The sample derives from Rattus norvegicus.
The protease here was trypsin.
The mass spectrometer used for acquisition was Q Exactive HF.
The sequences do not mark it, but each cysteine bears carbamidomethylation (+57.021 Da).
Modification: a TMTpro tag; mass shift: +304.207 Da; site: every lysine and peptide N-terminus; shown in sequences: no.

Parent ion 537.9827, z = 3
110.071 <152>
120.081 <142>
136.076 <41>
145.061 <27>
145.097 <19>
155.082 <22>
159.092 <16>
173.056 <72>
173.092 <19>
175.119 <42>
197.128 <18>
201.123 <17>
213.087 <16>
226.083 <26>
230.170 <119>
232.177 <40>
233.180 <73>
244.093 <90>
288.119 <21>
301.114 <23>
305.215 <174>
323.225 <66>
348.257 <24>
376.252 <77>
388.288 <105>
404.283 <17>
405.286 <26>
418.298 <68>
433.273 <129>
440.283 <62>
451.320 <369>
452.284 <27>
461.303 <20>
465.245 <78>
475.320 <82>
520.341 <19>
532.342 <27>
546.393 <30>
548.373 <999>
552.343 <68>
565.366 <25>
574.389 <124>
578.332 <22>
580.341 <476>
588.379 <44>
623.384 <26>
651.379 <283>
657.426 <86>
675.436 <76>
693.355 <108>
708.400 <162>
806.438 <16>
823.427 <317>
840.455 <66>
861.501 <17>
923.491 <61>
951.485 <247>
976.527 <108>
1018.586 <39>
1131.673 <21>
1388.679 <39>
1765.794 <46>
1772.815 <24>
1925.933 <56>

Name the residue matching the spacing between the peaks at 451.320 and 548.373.
The peaks are 97.053 apart, matching proline (P) with residue mass 97.053.

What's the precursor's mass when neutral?
A neutral mass of 1610.926 Da follows from (m/z − 1.00728) × 3.

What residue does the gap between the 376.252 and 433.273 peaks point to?
Observed 57.021, residue mass 57.021, matched to glycine (G).

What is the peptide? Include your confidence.
AGFAGDQIPK, 99%

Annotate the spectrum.
120.08 imm F, 145.06 int GD-CO, 173.06 int GD, 244.09 int DQ, 301.11 int GDQ, 305.22 tag ion, 348.26 a1, 376.25 b1, 433.27 b2, 451.32 y1, 548.37 y2, 552.34 a3, 580.34 b3, 623.38 a4, 651.38 b4, 708.40 b5, 823.43 b6, 923.49 a7, 951.49 b7

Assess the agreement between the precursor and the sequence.
Using the theoretical m/z of 537.9832, one obtains an error of -0.9 ppm.